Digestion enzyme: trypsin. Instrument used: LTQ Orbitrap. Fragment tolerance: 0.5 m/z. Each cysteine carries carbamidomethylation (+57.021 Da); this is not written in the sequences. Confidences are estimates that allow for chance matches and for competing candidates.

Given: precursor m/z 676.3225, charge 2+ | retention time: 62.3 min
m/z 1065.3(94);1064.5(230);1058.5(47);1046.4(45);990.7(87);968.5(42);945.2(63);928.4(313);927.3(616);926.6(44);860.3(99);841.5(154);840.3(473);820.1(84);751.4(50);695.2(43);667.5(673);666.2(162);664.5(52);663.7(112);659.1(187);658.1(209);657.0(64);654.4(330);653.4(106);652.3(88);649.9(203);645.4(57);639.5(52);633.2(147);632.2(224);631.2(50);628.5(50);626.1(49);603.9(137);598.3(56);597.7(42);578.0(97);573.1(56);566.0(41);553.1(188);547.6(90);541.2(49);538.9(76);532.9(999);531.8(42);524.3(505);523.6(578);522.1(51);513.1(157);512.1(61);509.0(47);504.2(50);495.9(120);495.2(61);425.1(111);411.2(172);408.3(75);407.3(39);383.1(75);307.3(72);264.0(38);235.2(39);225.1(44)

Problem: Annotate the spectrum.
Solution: 408.3: y3, 425.1: b3, 512.1: b4, 523.6: y4 or y8-18^2+, 532.9: y8^2+, 654.4: y5, 667.5: precursor-18^2+, 840.3: y6, 841.5: y6 13C, 927.3: y7, 928.4: y7 13C, 1046.4: y8-18, 1058.5: b8, 1064.5: y8, 1065.3: y8 13C

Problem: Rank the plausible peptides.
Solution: TWHSWMDNIR[+6.0201] - almost certain

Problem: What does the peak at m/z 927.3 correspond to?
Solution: The peak at m/z 927.3 comes from y7, that is, the last 7 residues (SWMDNIR), charge 1+.

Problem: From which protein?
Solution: Valine--tRNA ligase (Vars1, Q9Z1Q9), residues 707 to 716.